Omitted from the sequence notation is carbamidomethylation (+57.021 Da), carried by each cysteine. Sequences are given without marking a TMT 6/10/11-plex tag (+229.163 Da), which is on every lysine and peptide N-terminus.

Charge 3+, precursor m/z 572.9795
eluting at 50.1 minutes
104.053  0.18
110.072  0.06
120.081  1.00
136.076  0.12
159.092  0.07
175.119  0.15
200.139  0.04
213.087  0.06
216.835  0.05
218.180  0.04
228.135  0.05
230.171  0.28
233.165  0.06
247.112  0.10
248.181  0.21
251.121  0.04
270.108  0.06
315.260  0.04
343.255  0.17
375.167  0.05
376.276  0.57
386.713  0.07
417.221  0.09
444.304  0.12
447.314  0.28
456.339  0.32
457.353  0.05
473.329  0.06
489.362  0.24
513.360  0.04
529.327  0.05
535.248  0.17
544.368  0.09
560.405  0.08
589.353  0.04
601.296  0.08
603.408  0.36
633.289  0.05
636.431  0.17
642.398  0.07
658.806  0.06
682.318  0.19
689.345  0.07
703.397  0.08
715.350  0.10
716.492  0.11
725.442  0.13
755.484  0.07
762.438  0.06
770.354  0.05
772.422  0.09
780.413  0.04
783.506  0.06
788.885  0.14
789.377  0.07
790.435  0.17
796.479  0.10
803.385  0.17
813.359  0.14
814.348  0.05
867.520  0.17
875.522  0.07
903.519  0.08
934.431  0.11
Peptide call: WTGDNMFFIK
Confidence in the match: firm, 99%
Not ruled out: none found
Mods: only the fixed ones
Theoretical neutral mass: 1715.9111 Da
Mass error: +3.2 ppm
Intensity explained: 36%
Protein: Oxidation resistance protein 1 (Oxr1, Q4V8B0)
Position in protein: 774-783
Protein's organism: Rattus norvegicus
Measured neutral mass: 1715.917 Da
Identified fragments: 104.053 (imm(M)) | 120.081 (imm(F)) | 159.092 (imm(W)) | 230.171 (whole tag) | 376.276 (y1) | 489.362 (y2) | 636.431 (y3) | 689.345 (b4) | 783.506 (y4) | 803.385 (b5) | 934.431 (b6)

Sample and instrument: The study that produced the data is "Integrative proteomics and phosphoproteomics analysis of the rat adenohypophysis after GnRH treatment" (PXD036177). The specimen is from Rattus norvegicus. The peptides result from digestion with trypsin. Spectra from Q Exactive HF, fragmentation method HCD.